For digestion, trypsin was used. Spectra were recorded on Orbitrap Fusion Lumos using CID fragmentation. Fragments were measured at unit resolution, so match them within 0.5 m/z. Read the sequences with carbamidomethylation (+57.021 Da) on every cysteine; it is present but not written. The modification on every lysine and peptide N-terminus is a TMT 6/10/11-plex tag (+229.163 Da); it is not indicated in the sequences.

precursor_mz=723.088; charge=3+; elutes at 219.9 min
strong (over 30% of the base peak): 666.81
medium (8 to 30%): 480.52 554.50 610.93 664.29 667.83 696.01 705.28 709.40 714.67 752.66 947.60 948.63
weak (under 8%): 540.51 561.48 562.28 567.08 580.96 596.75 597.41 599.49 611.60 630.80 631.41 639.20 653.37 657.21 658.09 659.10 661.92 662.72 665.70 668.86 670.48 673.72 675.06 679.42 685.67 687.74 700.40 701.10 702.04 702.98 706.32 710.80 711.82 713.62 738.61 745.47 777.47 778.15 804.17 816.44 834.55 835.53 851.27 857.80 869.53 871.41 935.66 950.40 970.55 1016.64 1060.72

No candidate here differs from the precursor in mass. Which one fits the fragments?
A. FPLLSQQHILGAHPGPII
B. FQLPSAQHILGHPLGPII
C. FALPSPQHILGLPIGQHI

Answer C: FALPSPQHILGLPIGQHI. Matches among the b and y ions: 1 for A, 1 for B and 20 for C.

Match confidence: 99%
Fragment annotation: 554.50 = b8(2+), 561.48 = b3, 610.93 = b9(2+), 664.29 = y6, 696.01 = b11(2+), 745.47 = b5, 752.66 = b12(2+), 777.47 = y7, 834.55 = y8, 947.60 = y9, 948.63 = y9 13C, 970.55 = b7, 1060.72 = y10